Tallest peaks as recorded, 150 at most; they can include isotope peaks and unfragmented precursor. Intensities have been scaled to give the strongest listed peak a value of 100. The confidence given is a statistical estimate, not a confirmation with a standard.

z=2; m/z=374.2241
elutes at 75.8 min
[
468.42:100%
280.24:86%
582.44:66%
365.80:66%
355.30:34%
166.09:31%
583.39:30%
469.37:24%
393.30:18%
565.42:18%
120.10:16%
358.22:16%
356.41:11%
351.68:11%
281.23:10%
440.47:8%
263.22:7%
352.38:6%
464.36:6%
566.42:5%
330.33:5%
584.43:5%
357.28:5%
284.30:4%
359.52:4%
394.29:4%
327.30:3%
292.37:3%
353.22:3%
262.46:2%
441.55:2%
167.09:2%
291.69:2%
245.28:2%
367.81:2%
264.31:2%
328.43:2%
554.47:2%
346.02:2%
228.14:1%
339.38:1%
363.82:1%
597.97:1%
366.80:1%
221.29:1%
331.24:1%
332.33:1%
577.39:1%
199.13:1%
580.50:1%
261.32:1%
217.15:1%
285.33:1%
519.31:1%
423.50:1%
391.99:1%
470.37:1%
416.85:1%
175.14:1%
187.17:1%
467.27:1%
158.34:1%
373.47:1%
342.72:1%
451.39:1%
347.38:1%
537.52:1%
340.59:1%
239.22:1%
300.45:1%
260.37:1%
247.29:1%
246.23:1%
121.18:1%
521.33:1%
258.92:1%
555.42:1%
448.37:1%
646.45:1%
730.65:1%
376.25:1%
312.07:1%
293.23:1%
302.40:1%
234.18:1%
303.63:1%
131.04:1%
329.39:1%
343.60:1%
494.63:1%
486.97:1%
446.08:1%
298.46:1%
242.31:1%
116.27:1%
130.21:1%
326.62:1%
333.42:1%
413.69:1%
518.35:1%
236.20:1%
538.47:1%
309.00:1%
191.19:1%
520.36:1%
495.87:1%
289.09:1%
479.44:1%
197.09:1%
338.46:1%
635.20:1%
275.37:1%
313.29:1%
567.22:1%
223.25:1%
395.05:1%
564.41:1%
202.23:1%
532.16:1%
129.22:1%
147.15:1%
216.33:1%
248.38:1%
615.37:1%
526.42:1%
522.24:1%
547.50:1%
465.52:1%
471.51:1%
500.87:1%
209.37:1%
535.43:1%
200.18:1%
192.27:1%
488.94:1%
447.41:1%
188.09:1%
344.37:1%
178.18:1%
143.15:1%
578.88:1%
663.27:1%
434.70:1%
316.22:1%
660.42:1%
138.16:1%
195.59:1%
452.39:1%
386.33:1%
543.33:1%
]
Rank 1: LGLALNF
P(correct): 98%
PTMs: none | Chemical formula: C36H58N8O9 | Mass error: +1.3 ppm | Intensity explained: 69% | Backbone bonds with an ion: 4 of 6 | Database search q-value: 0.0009 | Residues whose order the peaks leave open: L1-L3
Explained peaks: 120.10 F immonium; 166.09 y1; 263.22 y2-NH3; 280.24 y2; 284.30 b3; 327.30 a4; 355.30 b4; 356.41 b4 iso1; 393.30 y3; 394.29 y3 iso1; 440.47 a5; 464.36 y4; 465.52 y4 iso1; 468.42 b5; 469.37 b5 iso1; 565.42 b6-NH3; 566.42 b6-NH3 iso1; 582.44 b6; 583.39 b6 iso1

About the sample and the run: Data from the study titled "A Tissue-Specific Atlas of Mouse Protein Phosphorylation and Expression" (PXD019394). The sample material stems from Mus musculus. Conditions of this sample: run type: fraction series; material: brain; extract: whole proteome, in-gel tryptic digest; fraction: 10. Enzyme used for proteolysis: trypsin. Data were collected with CID fragmentation on LTQ Orbitrap. Fragment tolerance: 0.5 m/z.